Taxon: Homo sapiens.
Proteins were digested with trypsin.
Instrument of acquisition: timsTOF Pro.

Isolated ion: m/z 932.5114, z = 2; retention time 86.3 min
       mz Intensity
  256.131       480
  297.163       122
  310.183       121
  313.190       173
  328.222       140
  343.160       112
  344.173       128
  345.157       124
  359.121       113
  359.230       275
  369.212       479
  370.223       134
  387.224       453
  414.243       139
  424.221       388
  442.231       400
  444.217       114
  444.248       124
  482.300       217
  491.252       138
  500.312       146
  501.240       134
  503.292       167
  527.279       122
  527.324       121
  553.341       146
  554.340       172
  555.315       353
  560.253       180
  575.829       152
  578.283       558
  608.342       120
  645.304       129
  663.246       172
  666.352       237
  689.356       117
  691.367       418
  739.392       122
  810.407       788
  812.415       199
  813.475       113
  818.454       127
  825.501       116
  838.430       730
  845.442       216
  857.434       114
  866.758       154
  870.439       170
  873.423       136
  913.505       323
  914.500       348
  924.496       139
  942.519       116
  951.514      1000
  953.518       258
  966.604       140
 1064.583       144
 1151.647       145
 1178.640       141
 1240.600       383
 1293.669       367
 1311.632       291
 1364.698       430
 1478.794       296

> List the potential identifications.
* ATTIIADNIIFLSDQTK: secure, 99%

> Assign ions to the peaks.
{"y4": 491.252, "y5": 578.283, "y6": 691.367, "y7": 838.430, "y8": 951.514, "y9": 1064.583, "y10": 1178.640, "y11": 1293.669, "y12": 1364.698, "y13²⁺": 739.392, "b4": 387.224, "b5": 500.312, "b9": 913.505, "b3-H2O": 256.131, "b4-H2O": 369.212, "b5-H2O": 482.300, "b6-H2O": 553.341, "a4": 359.230, "int. TII": 328.222, "int. DNI": 343.160}

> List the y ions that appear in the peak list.
y4, y5, y6, y7, y8, y9, y10, y11, y12 and y13.

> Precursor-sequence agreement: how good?
The theoretical value, m/z 932.5067, yields a relative error of +5.0 ppm.

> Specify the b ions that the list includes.
b4, b5 and b9.

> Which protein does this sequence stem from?
Single-stranded DNA-binding protein, mitochondrial (SSBP1, Q04837), residues 129 to 145.